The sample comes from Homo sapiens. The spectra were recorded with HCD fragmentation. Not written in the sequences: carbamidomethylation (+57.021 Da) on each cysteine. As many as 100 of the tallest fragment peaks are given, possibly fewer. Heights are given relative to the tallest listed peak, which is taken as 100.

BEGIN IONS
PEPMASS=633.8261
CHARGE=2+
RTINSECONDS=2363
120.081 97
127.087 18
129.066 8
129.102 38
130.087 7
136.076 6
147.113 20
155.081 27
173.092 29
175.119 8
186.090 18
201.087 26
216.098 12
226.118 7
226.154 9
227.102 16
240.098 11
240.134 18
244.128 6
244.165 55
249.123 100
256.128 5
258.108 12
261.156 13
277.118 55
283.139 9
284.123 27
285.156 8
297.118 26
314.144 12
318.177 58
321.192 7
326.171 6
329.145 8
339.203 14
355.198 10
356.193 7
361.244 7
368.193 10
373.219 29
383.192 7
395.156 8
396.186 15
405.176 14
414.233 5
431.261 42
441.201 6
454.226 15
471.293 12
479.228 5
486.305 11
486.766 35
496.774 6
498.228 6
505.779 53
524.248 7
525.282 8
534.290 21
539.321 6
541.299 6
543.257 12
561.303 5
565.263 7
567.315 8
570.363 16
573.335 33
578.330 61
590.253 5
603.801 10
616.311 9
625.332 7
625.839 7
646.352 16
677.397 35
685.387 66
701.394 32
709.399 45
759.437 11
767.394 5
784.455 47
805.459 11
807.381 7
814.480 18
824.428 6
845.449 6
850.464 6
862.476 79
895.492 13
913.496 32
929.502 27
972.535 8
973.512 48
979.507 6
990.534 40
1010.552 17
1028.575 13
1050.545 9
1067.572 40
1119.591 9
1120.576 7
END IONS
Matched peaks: 147.113 (y1 +K) | 261.156 (y2 +N) | 318.177 (y3 +G) | 431.261 (y4 +L) | 578.330 (y5 +F) | 677.397 (y6 +V) | 339.203 (y6^2) | 805.459 (y7 +Q) | 862.476 (y8 +G) | 990.534 (y9 +Q) | 277.118 (b2 +FE) | 405.176 (b3 +Q) | 590.253 (b5 +GQ) | 129.102 (y1-H2O) | 130.087 (y1-NH3) | 244.128 (y2-NH3) | 414.233 (y4-NH3) | 561.303 (y5-NH3) | 845.449 (y8-NH3) | 973.512 (y9-NH3) | 249.123 (a2) | 285.156 (int GQV) | 314.144 (int QGQ) | 120.081 (F immonium)
First choice: FEQGQVFLGNK
Probability correct: 0.99
Alternatives: -
Calculated mass: 1265.6404 Da
Protein match: Arf-GAP with dual PH domain-containing protein 2 (ADAP2, Q9NPF8)
Location: 297-307
Species: Homo sapiens